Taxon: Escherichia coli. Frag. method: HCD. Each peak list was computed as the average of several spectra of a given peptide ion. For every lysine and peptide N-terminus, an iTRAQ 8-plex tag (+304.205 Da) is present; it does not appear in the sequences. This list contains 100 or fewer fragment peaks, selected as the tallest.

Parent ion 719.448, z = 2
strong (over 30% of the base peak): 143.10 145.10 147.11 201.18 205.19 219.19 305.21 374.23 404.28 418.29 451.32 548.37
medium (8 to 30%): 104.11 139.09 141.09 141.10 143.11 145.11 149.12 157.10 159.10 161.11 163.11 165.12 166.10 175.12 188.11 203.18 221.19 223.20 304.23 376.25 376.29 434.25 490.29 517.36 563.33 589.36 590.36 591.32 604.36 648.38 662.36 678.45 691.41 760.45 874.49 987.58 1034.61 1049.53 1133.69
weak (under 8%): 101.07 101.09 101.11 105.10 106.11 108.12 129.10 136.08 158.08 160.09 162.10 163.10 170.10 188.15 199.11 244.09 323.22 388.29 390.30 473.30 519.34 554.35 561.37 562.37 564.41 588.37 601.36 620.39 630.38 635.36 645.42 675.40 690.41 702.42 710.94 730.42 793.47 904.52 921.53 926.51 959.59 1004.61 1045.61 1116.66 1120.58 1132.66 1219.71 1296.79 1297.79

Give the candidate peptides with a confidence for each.
1) VIQDNLK (confidence 99%)

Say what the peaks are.
404.28  b1
305.21  cleaved tag
451.32  y1
517.36  b2
1034.61  y6
678.45  y3
760.45  b4
376.29  a1
874.49  b5
987.58  b6
921.53  y5
645.42  b3
793.47  y4
564.41  y2
101.07  Imm-Q
904.52  y5-NH3
710.94  precursor-NH3++
959.59  a6

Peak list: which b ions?
b1, b2, b3, b4, b5 and b6.

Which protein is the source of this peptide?
ATP-dependent Clp protease ATP-binding subunit ClpA (clpA, P0ABH9), residues 707 to 713.